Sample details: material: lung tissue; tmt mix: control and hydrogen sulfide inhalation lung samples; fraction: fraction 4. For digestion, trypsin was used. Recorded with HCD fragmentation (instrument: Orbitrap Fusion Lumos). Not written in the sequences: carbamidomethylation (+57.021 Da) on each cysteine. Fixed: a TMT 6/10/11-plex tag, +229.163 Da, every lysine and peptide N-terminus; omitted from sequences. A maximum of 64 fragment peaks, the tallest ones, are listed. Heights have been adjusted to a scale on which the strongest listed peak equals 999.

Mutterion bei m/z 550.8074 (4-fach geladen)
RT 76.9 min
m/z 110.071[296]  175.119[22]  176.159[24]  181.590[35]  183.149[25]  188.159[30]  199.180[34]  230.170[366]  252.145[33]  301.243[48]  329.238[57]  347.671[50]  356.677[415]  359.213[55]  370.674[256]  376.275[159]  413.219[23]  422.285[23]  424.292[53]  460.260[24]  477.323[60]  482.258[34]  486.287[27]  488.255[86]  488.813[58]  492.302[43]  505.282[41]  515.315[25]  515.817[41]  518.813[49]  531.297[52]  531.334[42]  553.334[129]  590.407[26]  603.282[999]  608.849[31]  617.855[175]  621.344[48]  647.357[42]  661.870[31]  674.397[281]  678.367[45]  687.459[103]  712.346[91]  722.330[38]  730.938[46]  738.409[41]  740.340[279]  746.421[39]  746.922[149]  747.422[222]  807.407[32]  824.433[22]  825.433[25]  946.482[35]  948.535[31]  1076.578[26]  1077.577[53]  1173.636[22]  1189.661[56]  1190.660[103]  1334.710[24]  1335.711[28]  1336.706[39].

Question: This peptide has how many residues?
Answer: The peptide is 12 residues long.

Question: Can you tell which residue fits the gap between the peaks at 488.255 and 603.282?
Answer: The peaks are 115.027 apart, matching aspartate (D) with residue mass 115.027.

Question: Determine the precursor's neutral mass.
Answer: 2199.200 Da = 4 × (m/z − 1.00728).

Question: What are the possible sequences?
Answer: EEDHILEEENKK
Assignment confidence: confident, 99%
Other possibilities: -

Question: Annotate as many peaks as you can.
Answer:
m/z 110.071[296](imm(H))  175.119[22](?)  176.159[24](?)  181.590[35](?)  183.149[25](?)  188.159[30](?)  199.180[34](?)  230.170[366](tag ion)  252.145[33](?)  301.243[48](?)  329.238[57](?)  347.671[50](?)  356.677[415](?)  359.213[55](b1+)  370.674[256](b4++)  376.275[159](y1+)  413.219[23](?)  422.285[23](?)  424.292[53](y3++)  460.260[24](a2+)  477.323[60](?)  482.258[34](?)  486.287[27](?)  488.255[86](b2+)  488.813[58](y4++)  492.302[43](?)  505.282[41](?)  515.315[25](?)  515.817[41](?)  518.813[49](?)  531.297[52](?)  531.334[42](?)  553.334[129](y5++)  590.407[26](?)  603.282[999](b3+)  608.849[31](y6-H2O++)  617.855[175](y6++)  621.344[48](?)  647.357[42](?)  661.870[31](?)  674.397[281](y7++)  678.367[45](?)  687.459[103](?)  712.346[91](a4+)  722.330[38](b4-H2O+)  730.938[46](y8++)  738.409[41](?)  740.340[279](b4+)  746.421[39](?)  746.922[149](?)  747.422[222](?)  807.407[32](?)  824.433[22](?)  825.433[25](?)  946.482[35](?)  948.535[31](?)  1076.578[26](?)  1077.577[53](?)  1173.636[22](?)  1189.661[56](?)  1190.660[103](?)  1334.710[24](?)  1335.711[28](?)  1336.706[39](?).
Looks chimeric with: VYEGERPLTK [z=3] - y2+ 477.323, b2+ 492.302, y3+ 590.407, b3+ 621.344, b4+ 678.367, y4+ 687.459, b5+ 807.407